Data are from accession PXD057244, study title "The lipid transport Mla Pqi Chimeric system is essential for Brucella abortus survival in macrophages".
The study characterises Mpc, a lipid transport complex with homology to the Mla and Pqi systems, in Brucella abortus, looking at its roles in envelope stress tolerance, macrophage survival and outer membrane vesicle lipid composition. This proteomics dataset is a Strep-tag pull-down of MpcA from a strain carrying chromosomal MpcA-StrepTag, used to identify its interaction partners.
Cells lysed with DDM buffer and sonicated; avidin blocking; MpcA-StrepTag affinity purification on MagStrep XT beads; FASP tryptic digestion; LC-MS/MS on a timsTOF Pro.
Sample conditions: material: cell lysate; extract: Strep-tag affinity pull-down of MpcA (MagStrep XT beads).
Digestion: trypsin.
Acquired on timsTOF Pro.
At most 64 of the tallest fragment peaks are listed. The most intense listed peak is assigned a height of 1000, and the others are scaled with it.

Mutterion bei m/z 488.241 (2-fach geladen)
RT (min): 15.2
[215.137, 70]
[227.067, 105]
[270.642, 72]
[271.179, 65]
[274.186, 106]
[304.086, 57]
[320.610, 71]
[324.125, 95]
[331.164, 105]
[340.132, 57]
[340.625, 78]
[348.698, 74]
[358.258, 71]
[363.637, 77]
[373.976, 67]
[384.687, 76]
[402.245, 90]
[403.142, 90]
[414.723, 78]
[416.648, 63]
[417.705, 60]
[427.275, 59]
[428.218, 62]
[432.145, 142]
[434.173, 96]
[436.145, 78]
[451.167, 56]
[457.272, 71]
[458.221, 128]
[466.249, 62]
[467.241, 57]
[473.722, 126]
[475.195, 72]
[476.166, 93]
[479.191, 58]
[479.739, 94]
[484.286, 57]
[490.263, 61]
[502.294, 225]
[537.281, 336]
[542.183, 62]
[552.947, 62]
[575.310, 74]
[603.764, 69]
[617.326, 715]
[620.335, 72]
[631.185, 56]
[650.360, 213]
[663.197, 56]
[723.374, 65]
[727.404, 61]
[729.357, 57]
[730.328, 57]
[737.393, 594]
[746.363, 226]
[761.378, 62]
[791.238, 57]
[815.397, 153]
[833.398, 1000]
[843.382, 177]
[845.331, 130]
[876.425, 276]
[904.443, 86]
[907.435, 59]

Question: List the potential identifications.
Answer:
1. AASEDDLVR	very strong, 99%

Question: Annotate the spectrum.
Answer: 833.398 y7, 617.326 y5, 746.363 y6, 502.294 y4, 815.397 y7-H2O, 274.186 y2, 403.142 internal-ASED, 904.443 y8, 484.286 y4-H2O

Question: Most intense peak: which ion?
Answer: That's y7 at m/z 833.398, in other words the last 7 residues (SEDDLVR), charge 1+.